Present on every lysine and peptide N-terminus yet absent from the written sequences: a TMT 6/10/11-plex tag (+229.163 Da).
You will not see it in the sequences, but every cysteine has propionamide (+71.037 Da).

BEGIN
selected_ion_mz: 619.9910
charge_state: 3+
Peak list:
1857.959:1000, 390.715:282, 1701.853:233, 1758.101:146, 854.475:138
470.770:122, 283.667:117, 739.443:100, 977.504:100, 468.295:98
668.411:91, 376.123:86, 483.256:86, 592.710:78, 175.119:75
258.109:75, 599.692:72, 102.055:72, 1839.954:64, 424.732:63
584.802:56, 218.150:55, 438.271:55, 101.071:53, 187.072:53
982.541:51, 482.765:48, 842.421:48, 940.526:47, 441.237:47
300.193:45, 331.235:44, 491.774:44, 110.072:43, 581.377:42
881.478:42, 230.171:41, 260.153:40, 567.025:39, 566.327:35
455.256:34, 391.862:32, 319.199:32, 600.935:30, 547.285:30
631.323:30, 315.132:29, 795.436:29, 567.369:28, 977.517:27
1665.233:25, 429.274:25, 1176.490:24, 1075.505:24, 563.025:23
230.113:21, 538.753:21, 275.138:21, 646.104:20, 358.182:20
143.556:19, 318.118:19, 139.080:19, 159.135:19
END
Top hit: AHQVTDESLESTRR (90%)
Modifications: only the fixed ones
Monoisotopic mass: 1856.9543 Da
Explained intensity: 41%
Bonds covered: 6 of 13
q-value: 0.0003
Protein match: Synaptosomal-associated protein 23 (Snap23, O09044)
Location: 13-26
Protein's organism: Mus musculus
Assignments:
  101.071 Q immonium
  102.055 E immonium
  110.072 H immonium
  175.119 y1
  230.171 intact tag
  260.153 y4 2+
  283.667 b3 2+
  424.732 y7 2+
  438.271 b2
  441.237 b6 2+
  566.327 b3
  631.323 y5-NH3
  842.421 b13 2+
  881.478 b6
  977.504 y8
  1075.505 y9-NH3
  1857.959 p

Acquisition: In terms of species, the sample is from Mus musculus. Experimental condition: material: brain myelin; mixed conditions: wild type and FA2H knockout at 6, 13 and 17 months. The digest was prepared with trypsin. MS instrument: LTQ Orbitrap Velos. These are deconvoluted peaks, so an ion of higher charge, the precursor included, can appear at its 1+ m/z.